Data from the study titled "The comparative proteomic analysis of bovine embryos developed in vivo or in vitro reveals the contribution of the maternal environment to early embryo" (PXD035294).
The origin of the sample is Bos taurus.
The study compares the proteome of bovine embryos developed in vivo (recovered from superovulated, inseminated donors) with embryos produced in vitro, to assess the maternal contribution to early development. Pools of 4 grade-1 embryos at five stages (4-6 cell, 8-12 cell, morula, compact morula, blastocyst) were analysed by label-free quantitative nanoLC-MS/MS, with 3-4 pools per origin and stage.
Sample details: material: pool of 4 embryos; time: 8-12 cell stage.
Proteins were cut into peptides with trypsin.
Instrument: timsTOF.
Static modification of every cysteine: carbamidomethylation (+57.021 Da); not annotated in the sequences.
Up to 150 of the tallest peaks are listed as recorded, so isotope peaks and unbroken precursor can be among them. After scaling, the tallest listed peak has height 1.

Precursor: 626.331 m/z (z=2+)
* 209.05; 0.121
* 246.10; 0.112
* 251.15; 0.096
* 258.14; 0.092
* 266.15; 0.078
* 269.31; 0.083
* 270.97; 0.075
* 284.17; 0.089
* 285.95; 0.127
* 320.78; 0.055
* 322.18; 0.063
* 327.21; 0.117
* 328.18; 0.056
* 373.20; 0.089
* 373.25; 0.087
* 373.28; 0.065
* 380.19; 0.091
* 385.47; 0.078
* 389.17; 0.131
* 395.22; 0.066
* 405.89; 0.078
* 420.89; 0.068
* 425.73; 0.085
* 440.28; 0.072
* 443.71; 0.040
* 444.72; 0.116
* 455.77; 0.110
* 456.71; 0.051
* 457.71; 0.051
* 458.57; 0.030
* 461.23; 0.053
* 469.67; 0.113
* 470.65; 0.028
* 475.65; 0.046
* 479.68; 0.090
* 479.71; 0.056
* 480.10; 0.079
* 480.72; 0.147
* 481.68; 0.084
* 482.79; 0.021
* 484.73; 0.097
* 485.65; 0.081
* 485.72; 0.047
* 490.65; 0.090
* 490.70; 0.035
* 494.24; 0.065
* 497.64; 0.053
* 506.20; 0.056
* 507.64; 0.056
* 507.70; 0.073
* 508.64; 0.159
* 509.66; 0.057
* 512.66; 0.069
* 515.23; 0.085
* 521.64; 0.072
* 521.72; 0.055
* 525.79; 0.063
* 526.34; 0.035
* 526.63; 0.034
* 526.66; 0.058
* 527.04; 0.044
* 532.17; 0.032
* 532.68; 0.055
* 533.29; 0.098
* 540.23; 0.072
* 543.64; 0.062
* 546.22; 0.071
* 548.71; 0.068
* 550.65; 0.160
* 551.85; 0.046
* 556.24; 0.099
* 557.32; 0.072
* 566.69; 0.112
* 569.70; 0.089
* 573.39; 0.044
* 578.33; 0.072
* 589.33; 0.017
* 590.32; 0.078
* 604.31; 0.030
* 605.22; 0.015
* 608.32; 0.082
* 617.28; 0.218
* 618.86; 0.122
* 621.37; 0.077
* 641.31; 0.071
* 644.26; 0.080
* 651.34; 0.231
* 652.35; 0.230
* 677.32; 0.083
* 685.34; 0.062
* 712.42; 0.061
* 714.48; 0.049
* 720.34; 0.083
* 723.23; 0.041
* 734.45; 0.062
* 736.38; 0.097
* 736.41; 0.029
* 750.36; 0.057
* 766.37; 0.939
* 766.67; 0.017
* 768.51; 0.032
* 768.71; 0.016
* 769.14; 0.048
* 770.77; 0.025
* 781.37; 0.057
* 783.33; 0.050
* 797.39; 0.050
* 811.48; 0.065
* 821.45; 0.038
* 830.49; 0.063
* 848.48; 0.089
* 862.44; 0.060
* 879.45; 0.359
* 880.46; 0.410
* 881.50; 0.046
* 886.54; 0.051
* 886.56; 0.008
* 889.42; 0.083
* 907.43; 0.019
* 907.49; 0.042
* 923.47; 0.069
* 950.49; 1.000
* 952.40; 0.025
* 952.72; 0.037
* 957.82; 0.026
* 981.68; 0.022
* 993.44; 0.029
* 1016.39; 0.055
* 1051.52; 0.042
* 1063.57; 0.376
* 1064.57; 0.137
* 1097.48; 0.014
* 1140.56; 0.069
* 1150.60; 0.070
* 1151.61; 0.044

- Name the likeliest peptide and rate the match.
  TSLALDESLFR
Conf.: almost certain
Runners-up: n/a

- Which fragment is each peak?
  950.49,y8
766.37,y6
1063.57,y9
879.45,y7
651.34,y5
1064.57,y9 isotope
1150.60,y10
322.18,y2
1151.61,y10 isotope

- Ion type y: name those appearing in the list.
  y2, y5, y6, y7, y8, y9 and y10.

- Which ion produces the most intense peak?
  m/z: 950.49 | Ion: y8 | Description: the last 8 residues (ALDESLFR), charge 1+